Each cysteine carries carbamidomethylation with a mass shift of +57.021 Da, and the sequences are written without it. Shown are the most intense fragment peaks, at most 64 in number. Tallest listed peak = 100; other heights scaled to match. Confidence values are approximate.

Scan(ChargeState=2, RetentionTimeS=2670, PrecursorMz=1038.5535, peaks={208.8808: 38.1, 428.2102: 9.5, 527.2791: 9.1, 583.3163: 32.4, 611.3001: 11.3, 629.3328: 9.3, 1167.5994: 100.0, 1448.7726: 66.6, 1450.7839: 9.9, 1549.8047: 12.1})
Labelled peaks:
- 583.3163: y7
- 1167.5994: y13
- 1448.7726: y16 +PAI
- 1549.8047: y17 +T
- 428.2102: b4
- 527.2791: b5 +V
- 611.3001: b6-NH3
Suggested sequence: ALENVTPAIPLDSATPAGGGPK [60%]
Measured neutral mass: 2075.092 Da

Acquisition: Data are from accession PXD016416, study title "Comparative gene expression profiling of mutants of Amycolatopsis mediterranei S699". The sample under study is from Amycolatopsis mediterranei S699. Protease: trypsin. Data were collected on Q Exactive.